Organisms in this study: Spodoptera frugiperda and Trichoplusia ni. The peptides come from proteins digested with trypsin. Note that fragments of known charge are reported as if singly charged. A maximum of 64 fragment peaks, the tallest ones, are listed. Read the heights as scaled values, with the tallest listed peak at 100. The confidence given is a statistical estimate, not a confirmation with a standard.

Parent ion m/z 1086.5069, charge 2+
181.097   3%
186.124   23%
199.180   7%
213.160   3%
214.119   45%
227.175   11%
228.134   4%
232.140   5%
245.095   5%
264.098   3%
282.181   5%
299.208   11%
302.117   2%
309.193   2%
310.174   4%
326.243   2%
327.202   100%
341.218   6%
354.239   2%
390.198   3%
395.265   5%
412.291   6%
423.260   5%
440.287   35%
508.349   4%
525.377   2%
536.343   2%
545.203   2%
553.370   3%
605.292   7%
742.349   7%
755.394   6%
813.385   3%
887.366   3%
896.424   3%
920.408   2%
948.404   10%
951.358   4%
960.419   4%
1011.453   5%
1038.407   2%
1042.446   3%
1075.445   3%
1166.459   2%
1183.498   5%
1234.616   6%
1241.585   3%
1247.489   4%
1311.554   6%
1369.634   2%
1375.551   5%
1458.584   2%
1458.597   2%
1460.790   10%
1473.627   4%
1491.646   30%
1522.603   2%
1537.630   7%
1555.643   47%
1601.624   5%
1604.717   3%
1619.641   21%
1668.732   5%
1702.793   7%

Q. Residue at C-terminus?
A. K (lysine).

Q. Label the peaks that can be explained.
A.
ion	m/z
y3	390.198
y5	605.292
y6	742.349
y7	813.385
y8	960.419
y9	1075.445
y11	1247.489
y13	1375.551
y15	1619.641
b2	214.119
b3	327.202
b4	440.287
b5	553.370
y8-CH4SO	896.424
y9-CH4SO	1011.453
y11-CH4SO	1183.498
y13-CH4SO	1311.554
y14-CH4SO	1458.584
y15-CH4SO	1555.643
y15-H2O	1601.624
y16-CH4SO	1668.732
b3-H2O	309.193
b3-NH3	310.174
b4-NH3	423.260
b5-NH3	536.343
a2	186.124
a3	299.208
a4	412.291
a5	525.377
LL-CO internal	199.180
VL internal	213.160
LL internal	227.175
PM(+15.99) internal	245.095
PM(+15.99)G internal	302.117
VLL internal	326.243
PM(+15.99)GAGD internal	545.203

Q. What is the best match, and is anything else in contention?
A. NVLLLPM(+15.99)GAGDDM(+15.99)AHSQNEK
Confidence: 99%